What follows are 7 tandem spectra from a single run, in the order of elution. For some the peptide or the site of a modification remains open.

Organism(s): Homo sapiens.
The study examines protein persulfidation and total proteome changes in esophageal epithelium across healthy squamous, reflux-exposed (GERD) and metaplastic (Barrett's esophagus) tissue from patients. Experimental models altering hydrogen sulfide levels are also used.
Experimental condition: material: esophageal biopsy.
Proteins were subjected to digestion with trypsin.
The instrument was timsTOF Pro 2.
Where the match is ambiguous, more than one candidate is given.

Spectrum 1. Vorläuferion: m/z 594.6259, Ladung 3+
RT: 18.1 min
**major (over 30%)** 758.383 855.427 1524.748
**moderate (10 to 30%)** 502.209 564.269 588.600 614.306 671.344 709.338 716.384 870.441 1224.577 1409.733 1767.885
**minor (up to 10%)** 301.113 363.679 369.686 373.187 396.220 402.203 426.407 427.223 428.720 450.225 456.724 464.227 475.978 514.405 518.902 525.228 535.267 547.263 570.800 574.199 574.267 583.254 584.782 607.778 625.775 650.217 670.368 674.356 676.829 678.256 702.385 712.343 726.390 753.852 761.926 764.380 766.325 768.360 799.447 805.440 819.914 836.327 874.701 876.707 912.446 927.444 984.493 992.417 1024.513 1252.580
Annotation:
758.383: y9
855.427: y10
912.446: y11
456.724: y11^2
1224.577: y15
1409.733: y17
1524.748: y18
671.344: b7
870.441: b10
927.444: b11
464.227: b11^2
1024.513: b12
584.782: b14^2
547.263: b13-H2O^2
Best candidate: SGLDGKP(ox)GAAGPSGPNGAAGK
P(correct): 35%

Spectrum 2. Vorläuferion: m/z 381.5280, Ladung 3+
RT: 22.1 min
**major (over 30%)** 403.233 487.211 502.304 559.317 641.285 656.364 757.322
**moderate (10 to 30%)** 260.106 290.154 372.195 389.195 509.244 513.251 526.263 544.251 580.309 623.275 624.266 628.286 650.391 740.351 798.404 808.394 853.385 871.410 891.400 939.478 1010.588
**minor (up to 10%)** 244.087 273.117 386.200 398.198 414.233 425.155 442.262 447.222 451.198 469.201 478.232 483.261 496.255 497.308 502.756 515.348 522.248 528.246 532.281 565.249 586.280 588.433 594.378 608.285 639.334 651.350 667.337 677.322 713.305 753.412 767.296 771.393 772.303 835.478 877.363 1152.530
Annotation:
403.233: y3
559.317: y5
656.364: y6
771.393: y7
386.200: y7^2
244.087: b2
487.211: b4
641.285: b6
740.351: b7
273.117: y2-NH3
639.334: y6-NH3
469.201: b4-H2O
623.275: b6-H2O
624.266: b6-NH3
398.198: int. KDPG
Best candidate: N(deam)QKDPGVLDR
P(correct): 85%
Alternatives: NQ(deam)KDPGVLDR, 15%
The peaks do not settle the modification site.
Modifications: deamidation on N1
Order taken from the database: N1-Q2, L8-R10

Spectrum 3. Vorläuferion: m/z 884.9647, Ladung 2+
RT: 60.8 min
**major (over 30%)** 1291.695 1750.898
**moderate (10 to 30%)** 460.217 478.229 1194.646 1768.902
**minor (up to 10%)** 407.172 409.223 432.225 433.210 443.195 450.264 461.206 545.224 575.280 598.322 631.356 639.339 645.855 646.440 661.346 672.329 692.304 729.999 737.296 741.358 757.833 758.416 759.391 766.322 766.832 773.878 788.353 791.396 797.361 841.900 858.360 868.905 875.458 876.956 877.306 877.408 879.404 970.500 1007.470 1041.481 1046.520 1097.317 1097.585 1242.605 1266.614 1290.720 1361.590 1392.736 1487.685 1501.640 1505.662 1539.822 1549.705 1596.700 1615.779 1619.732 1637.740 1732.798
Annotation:
759.391: y6
1097.585: y9
1194.646: y10
1291.695: y11
1392.736: y12
1539.822: y13
478.229: b4
575.280: b5
672.329: b6
460.217: b4-H2O
461.206: b4-NH3
Best candidate: QTFTPPPQLQ(deam)QQQVK
P(correct): 20%
Alternatives: QTFTPPPQ(deam)LQQQQVK, 20%; QTFTPPPQLQQ(deam)QQVK, 15%; QTFTPPPQLQQQ(deam)QVK, 15%
The peaks do not settle the modification site.

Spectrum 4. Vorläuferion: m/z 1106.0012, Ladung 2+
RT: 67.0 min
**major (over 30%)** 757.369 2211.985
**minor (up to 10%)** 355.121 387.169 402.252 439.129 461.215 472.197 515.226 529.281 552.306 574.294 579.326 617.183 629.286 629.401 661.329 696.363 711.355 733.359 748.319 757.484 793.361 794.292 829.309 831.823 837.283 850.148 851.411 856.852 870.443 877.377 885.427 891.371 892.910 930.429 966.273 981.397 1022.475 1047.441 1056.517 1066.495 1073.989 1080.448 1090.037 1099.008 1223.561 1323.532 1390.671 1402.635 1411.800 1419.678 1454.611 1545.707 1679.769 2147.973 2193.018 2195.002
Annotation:
757.369: y7
870.443: y8
1056.517: y10
793.361: b7
1454.611: b14
1323.532: b13-H2O
Best candidate: NGMTLLM(diox)M(ox)GSADALPEEPSAK
P(correct): 20%
Alternatives: NGM(diox)TLLM(ox)MGSADALPEEPSAK, 15%; NGM(diox)TLLMM(ox)GSADALPEEPSAK, 5%
The peaks do not settle the modification site.

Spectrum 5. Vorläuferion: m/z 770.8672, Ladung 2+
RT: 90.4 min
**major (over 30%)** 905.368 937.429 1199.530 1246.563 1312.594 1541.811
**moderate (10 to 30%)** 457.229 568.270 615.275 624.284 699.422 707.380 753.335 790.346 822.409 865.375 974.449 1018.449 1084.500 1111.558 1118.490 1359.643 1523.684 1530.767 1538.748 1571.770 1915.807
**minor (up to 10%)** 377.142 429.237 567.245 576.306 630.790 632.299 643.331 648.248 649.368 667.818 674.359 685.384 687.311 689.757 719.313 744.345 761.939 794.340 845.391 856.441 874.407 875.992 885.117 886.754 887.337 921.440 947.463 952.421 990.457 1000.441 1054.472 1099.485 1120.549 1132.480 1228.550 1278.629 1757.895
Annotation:
707.380: y5
822.409: y6
937.429: y7
1084.500: y8
1199.530: y9
1312.594: y10
457.229: b4
719.313: b6
990.457: b8
1118.490: b9
1246.563: b10
1359.643: b11
1228.550: b10-H2O
615.275: b10-NH3^2
Best candidate: DLIDFDDRQQIY
P(correct): 99%
Modifications: none
Specificity: one end was not made by the enzyme
Order taken from the database: D1-L2

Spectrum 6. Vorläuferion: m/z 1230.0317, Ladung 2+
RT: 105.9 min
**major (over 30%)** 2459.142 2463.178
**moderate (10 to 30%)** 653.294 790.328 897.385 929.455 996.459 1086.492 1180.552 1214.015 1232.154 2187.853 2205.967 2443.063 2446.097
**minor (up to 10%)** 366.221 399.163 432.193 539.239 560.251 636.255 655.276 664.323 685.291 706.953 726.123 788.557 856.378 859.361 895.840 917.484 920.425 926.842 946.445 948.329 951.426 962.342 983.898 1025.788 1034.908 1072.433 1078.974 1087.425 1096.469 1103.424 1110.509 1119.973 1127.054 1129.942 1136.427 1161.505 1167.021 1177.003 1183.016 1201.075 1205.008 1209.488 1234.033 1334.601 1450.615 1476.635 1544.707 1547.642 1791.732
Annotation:
539.239: y5
653.294: y6
1180.552: y11
636.255: y6-NH3
Best candidate: VYINYYDM(diox)NAANVGWNNSTFA
P(correct): 30%
Alternatives: VYINYYDMNAANVGW(diox)NNSTFA, 5%
The peaks do not settle the modification site.

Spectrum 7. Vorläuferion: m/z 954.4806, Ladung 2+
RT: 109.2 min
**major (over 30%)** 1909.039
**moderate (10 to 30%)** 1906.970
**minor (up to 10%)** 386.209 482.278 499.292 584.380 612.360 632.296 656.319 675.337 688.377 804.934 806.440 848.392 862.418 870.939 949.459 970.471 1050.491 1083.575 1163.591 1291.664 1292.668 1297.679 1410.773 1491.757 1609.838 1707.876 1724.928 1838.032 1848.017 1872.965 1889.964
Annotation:
862.418: y8
949.459: y9
1050.491: y10
1163.591: y11
1291.664: y13
1491.757: y15-H2O
1292.668: y13 13C
Best candidate: GLIDAFGALTSGNTDLSQK
P(correct): 90%
Modifications: none
Specificity: one end was not made by the enzyme
Order taken from the database: G1-F6, G7-A8, G12-K19